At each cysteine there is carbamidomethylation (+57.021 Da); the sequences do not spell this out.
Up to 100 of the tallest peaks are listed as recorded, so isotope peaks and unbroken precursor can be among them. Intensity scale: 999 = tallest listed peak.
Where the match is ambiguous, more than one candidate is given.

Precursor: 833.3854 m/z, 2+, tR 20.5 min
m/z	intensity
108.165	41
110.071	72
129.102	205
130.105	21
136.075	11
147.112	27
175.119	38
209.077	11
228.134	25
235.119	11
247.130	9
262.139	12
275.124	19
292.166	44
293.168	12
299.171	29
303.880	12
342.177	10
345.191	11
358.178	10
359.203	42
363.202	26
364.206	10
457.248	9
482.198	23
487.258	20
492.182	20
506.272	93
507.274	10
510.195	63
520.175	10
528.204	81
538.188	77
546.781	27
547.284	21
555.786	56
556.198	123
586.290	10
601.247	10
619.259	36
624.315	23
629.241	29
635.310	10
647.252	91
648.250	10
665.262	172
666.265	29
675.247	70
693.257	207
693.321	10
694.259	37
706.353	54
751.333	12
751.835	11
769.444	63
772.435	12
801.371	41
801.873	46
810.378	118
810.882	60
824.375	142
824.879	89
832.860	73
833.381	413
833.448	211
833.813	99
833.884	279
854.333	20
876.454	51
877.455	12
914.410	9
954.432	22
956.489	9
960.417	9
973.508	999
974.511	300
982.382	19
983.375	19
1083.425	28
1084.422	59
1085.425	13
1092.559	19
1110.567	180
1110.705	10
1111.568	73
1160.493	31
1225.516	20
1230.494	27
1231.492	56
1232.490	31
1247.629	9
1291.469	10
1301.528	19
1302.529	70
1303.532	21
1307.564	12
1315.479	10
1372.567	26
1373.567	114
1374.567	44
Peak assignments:
  175.119 y1 +R
  359.203 y3 +PS
  506.272 y4 +F
  635.310 y5 +E
  706.353 y6 +A
  876.454 y8 +GI
  973.508 y9 +P
  487.258 y9²⁺
  1110.567 y10 +H
  555.786 y10²⁺
  1247.629 y11 +H
  624.315 y11²⁺
  556.198 b5
  693.257 b6 +H
  960.417 b9 +PGI
  1160.493 b11 +AE
  1307.564 b12 +F
  342.177 y3-NH3
  956.489 y9-NH3
  1092.559 y10-H2O
  546.781 y10-H2O²⁺
  538.188 b5-H2O
  675.247 b6-H2O
  528.204 a5
  665.262 a6
  824.375 p-H2O²⁺
  833.381 p²⁺
  235.119 int(HP)
  247.130 int(HH-CO)
  275.124 int(HH)
  110.071 imm(H)
  507.274 y4 isotope
  547.284 y10-H2O²⁺ isotope
  666.265 a6 isotope
  694.259 b6 isotope
  824.879 p-H2O²⁺ isotope
  833.884 p²⁺ isotope
  877.455 y8 isotope
  974.511 y9 isotope
  1111.568 y10 isotope
Interpretation: ES[Formyl]SSHHPGIAEFPSR (very low); or ESS[Formyl]SHHPGIAEFPSR (very low); or ESSS[Formyl]HHPGIAEFPSR (very low); or [Formyl]-ESSSHHPGIAEFPSR (very low)
Protein match: Fibrinogen alpha chain (FGA, P02671)
Residues: 559-573

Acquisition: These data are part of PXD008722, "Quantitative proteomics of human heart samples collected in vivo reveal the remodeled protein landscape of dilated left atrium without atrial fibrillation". The sample is from Homo sapiens. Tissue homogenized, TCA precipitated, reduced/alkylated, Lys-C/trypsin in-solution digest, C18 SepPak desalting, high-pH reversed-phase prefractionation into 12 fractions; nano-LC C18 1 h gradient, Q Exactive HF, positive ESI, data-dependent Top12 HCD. The sample: material: right atrium biopsy; clinical group: mitral valve regurgitation; fraction: 1. Digestion was done with trypsin. Precursor fragmentation: HCD.